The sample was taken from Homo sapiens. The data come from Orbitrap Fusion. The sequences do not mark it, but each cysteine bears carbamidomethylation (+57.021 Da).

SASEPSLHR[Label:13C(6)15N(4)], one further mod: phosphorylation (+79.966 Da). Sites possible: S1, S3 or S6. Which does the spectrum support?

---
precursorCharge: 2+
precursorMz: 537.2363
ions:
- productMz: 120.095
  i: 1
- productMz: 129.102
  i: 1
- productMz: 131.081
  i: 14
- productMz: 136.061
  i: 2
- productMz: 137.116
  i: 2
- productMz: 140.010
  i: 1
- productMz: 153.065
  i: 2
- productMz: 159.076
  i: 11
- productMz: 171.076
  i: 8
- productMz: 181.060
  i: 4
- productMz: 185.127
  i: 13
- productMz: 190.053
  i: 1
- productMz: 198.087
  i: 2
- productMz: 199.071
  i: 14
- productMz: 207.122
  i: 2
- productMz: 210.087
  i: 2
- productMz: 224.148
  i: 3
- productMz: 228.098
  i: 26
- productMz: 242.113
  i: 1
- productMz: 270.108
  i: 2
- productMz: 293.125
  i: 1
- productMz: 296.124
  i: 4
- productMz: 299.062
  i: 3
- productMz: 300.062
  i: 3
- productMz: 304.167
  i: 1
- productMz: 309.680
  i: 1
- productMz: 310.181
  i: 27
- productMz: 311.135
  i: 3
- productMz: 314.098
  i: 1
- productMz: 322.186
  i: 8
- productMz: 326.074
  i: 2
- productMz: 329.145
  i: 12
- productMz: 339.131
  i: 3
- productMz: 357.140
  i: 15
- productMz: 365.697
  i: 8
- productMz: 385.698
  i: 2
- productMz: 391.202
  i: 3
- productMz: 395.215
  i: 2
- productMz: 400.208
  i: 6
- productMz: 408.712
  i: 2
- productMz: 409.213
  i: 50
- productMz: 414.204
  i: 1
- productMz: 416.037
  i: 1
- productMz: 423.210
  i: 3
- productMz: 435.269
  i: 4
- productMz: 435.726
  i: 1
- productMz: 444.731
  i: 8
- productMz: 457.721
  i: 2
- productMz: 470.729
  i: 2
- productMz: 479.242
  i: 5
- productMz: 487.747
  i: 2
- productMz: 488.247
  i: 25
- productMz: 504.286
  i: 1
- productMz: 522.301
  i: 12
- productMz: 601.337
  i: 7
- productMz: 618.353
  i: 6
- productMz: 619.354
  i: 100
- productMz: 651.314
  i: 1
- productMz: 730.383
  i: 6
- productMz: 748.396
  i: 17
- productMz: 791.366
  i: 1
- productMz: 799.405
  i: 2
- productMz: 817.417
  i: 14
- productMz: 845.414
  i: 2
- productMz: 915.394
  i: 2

b2 at 159.076 and y7 at 915.394 can be explained by S3 but not by S1. Ion(s) y5 2+ at 310.181, y5 at 619.354 and y6 at 748.396: match for S3, no match for S6. The site is S3, and the peptide is written SAS[Phospho]EPSLHR[Label:13C(6)15N(4)].

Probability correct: 0.99
Fragment assignments: 619.354 y5, 409.213 y7-H3PO4 2+, 310.181 y5 2+, 228.098 b3-H3PO4, 488.247 precursor-H3PO4 2+, 748.396 y6, 357.140 b4-H3PO4, 817.417 y7-H3PO4, 131.081 a2, 185.127 y1, 522.301 y4, 159.076 b2, 365.697 y6-H2O 2+, 322.186 y2, 444.731 y8-H3PO4 2+, 730.383 y6-H2O, 435.269 y3, 326.074 b3, 915.394 y7, 791.366 b8-H3PO4, 504.286 y4-H2O